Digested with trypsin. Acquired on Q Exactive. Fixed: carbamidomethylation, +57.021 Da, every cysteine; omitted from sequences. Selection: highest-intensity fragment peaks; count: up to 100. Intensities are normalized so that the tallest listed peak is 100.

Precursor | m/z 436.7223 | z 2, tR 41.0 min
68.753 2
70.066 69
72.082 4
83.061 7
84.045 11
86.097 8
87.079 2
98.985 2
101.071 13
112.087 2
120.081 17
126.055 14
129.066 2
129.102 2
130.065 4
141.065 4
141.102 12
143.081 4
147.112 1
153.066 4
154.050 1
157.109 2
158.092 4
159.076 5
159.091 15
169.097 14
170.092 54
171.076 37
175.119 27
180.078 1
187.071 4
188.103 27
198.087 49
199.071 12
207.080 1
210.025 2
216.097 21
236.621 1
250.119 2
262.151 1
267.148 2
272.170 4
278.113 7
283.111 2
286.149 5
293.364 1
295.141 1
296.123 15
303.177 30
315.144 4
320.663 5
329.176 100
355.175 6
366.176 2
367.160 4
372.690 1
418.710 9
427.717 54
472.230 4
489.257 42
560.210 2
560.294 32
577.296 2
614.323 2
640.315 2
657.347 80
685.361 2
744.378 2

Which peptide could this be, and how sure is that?
QSPAWQR
Match probability: 99%

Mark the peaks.
70.066 [P immonium], 84.045 [Q-NH3 immonium], 101.071 [a1], 112.087 [R-NH3 immonium], 141.102 [internal-PA-CO], 157.109 [y1-H2O], 158.092 [y1-NH3], 159.091 [W immonium], 169.097 [internal-PA], 175.119 [y1], 188.103 [a2], 198.087 [b2-H2O], 199.071 [b2-NH3], 216.097 [b2], 286.149 [y2-NH3], 295.141 [b3-H2O], 296.123 [b3-NH3], 303.177 [y2], 315.144 [internal-WQ], 320.663 [y5-NH3^2+], 329.176 [y5^2+], 355.175 [internal-PAW], 366.176 [b4-H2O], 367.160 [b4-NH3], 372.690 [y6^2+], 427.717 [precursor-H2O^2+], 472.230 [y3-NH3], 489.257 [y3], 560.294 [y4], 640.315 [y5-NH3], 657.347 [y5], 744.378 [y6]

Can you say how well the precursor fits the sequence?
Theory gives m/z 436.7223; the error is then 0.0 ppm.

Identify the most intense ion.
Ion: y5^2+. m/z: 329.176. Corresponds to the last 5 residues (PAWQR), charge 2+.